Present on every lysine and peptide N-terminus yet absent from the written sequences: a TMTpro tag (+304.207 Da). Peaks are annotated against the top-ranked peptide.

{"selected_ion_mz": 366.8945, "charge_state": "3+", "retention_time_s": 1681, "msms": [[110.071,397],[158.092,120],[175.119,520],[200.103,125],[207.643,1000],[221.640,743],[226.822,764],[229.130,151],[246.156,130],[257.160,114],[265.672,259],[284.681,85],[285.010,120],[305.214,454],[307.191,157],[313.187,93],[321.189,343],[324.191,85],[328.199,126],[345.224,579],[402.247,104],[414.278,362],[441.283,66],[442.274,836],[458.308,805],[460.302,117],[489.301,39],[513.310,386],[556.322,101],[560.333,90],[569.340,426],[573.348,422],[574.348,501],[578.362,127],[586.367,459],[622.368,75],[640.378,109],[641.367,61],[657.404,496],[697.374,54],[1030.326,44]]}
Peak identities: 442.274 b1; 458.308 y4; 221.640 b1++; 345.224 y3; 175.119 y1; 657.404 y6; 586.367 y5; 305.214 tag ion; 569.340 y5-NH3; 110.071 immonium H; 513.310 b2; 414.278 a1; 321.189 b3++; 229.130 y2-NH3; 246.156 y2; 328.199 y3-NH3; 200.103 AQ internal; 158.092 y1-NH3; 257.160 b2++; 640.378 y6-NH3; 313.187 AQI internal; 441.283 y4-NH3; 641.367 b3
Rank 1: HAQIVAR
Assignment confidence: 99%
Elemental formula: C42[13C]7H84N14[15N]2O12; Observed mass: 1097.662 Da

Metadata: The peptides result from digestion with trypsin. Spectra were acquired on Orbitrap Fusion Lumos.